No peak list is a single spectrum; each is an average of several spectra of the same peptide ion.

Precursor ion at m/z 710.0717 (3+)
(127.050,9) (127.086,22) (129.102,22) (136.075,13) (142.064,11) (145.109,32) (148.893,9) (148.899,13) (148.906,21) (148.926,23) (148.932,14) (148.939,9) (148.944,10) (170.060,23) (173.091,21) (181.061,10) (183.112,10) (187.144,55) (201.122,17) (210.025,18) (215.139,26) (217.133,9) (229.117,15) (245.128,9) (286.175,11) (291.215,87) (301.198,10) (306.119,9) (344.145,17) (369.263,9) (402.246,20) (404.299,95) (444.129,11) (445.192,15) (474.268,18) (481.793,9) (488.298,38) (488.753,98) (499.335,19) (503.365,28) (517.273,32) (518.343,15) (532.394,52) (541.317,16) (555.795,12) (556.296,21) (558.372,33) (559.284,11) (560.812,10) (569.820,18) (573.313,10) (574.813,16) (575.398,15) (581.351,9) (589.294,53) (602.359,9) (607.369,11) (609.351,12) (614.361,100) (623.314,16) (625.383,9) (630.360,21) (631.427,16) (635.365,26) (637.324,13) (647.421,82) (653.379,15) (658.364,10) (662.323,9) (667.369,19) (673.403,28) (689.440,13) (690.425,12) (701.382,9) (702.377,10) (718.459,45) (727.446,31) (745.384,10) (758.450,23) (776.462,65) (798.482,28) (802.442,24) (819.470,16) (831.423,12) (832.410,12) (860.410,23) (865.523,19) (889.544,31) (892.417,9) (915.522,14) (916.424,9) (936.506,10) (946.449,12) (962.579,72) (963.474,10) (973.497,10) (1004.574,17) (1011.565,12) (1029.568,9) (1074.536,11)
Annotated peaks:
* 145.109 = cleaved tag
* 291.215 = y1
* 404.299 = y2
* 481.793 = y7++
* 499.335 = b3
* 503.365 = y3
* 541.317 = y8-H2O++
* 559.284 = int(PFSQV)
* 574.813 = b10-H2O++
* 614.361 = b4
* 631.427 = y4
* 701.382 = y12++
* 718.459 = y5
* 727.446 = b5
* 798.482 = b6
* 865.523 = y6
* 962.579 = y7
* 1011.565 = b9-H2O
* 1029.568 = b9
Proposed sequence: (+144.10)-ILQDIASGSHPFSQVLK(+144.10)
Assignment confidence: confident, 99%
Close rivals: none
Mods: an iTRAQ 4-plex tag on the N-terminus and an iTRAQ 4-plex tag on K17; Chemical formula: C91[13C]6H158N24[15N]2O27; Calculated monoisotopic mass: 2127.1932 Da; Backbone bonds with an ion: 12 of 16; Stretches of unproven order: I1-Q3, S7-S9

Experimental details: Sample from Plasmodium falciparum. The peptide ions were fragmented by HCD.